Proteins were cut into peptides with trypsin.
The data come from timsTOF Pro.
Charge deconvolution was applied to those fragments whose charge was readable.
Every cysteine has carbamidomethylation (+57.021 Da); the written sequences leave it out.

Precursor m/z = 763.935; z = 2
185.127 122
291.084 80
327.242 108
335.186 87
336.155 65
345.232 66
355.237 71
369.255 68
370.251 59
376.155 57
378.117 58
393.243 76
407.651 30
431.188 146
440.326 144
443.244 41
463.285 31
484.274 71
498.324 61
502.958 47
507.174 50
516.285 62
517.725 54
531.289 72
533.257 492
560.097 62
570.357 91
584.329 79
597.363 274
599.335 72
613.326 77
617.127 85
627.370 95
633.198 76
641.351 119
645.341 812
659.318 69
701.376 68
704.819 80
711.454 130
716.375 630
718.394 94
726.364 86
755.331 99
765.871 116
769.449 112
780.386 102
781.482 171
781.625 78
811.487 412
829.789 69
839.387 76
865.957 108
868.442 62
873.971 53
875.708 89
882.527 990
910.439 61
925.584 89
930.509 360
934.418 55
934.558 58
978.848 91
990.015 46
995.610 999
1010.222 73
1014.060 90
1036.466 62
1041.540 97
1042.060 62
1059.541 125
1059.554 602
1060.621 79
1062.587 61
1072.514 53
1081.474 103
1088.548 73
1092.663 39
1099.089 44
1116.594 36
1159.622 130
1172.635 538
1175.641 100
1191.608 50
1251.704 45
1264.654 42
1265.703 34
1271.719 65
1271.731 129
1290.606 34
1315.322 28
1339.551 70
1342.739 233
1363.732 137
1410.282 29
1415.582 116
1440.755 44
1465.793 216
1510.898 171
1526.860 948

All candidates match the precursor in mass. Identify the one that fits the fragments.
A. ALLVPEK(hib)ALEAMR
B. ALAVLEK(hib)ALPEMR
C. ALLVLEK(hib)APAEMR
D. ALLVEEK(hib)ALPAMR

Option B, ALAVLEK(hib)ALPEMR.

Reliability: 0.90
Labelled peaks:
mz,ion
995.610,b9
882.527,b8
1526.860,precursor
645.341,y5
716.375,y6
1059.554,y8
1172.635,y9
811.487,b7
930.509,y7
597.363,b6
1342.739,y11
185.127,b2
327.242,a4
1041.540,y8-H2O
355.237,b4
1271.719,y10
1092.663,b10